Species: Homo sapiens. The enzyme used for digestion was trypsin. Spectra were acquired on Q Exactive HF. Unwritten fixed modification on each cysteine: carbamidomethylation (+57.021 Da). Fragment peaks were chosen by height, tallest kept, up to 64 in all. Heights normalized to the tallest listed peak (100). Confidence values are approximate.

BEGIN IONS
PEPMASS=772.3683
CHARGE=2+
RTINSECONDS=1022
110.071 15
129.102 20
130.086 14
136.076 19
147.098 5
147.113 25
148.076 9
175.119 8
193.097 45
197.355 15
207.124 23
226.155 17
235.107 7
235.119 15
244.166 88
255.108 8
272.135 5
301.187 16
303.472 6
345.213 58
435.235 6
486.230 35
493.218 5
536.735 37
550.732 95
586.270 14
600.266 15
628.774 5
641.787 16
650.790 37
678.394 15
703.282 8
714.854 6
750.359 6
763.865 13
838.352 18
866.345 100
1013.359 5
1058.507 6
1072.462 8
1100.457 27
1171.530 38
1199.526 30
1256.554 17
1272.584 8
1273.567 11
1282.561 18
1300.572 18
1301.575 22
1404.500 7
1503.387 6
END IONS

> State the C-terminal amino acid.
Lysine, i.e. K.

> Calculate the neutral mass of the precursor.
1542.722 Da, i.e. (m/z − 1.00728) × 2.

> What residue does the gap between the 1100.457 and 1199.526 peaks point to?
The step is 99.069; valine (V) has residue mass 99.068 and matches it.

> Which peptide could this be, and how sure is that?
{"DRVDCGYPHVTPK": "99%"}

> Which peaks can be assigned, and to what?
110.071 imm H, 129.102 y1-18, 130.086 y1-17, 136.076 imm Y, 147.113 y1, 207.124 int. PH-28, 226.155 y2-18, 235.119 int. PH, 244.166 y2, 255.108 b2-17, 272.135 b2, 345.213 y3, 435.235 int. PHVT, 486.230 b4, 550.732 b9^2, 600.266 b10^2, 641.787 b11-18^2, 650.790 b11^2, 678.394 y6, 703.282 b6, 714.854 y12^2, 838.352 a7, 866.345 b7, 1058.507 y9, 1072.462 a9, 1100.457 b9, 1171.530 a10, 1199.526 b10, 1272.584 a11, 1282.561 b11-18, 1300.572 b11, 1301.575 b11+i

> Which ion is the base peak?
m/z 866.345 is b7: the first 7 residues (DRVDCGY), charge 1+.

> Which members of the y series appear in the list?
y1, y2, y3, y6, y9 and y12.